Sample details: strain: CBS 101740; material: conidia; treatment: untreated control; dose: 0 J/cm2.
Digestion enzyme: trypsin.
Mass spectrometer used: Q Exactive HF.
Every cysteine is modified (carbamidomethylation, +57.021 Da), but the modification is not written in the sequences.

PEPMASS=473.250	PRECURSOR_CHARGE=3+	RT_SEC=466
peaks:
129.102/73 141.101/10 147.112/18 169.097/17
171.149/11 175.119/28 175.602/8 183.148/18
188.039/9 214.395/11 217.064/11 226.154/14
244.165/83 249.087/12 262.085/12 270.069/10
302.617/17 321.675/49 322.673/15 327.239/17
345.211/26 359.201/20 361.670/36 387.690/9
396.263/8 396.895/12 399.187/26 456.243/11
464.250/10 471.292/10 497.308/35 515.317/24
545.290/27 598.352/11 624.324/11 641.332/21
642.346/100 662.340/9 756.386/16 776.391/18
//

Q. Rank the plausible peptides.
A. KVVSTM(+15.99)NPAETPK, probability 0.99

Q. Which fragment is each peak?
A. 147.112 y1, 244.165 y2, 345.211 y3, 545.290 y5, 642.346 y6, 321.675 y6 2+, 756.386 y7, 327.239 b3, 515.317 b5, 776.391 b7, 129.102 y1-H2O, 226.154 y2-H2O, 456.243 y4-H2O, 624.324 y6-H2O, 396.263 b4-H2O, 497.308 b5-H2O, 598.352 b6-CH4SO, 322.673 b6-H2O 2+, 141.101 internal-PA-CO, 169.097 internal-PA, 249.087 internal-TM(+15.99), 262.085 internal-M(+15.99)N, 399.187 internal-PAET

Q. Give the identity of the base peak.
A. m/z 642.346 is y6: the last 6 residues (PAETPK), charge 1+.